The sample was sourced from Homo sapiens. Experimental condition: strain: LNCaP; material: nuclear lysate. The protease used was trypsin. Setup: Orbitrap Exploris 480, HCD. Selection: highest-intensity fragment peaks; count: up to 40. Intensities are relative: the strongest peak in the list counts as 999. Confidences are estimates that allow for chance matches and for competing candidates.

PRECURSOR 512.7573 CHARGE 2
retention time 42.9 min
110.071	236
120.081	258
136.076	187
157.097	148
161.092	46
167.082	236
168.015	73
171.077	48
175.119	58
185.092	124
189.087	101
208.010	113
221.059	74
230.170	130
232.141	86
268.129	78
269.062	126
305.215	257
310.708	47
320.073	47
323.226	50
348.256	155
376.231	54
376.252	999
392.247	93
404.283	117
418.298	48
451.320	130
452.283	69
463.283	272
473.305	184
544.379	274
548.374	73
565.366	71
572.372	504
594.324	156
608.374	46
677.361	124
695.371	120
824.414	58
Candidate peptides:
1) [TMTpro]-APVPSTC[Methylthio], probability 95%
Mods: a TMTpro tag on the N-terminus and methylthio (MMTS) blocking on C7 | Calculated mass: 1023.5054 Da | Intensity explained: 42% | Species: Homo sapiens
Ion assignments: y1 at 168.015; y2 at 269.062; b1 at 376.252; b2 at 473.305; b3 at 572.372; a1 at 348.256; a3 at 544.379; cleaved tag at 305.215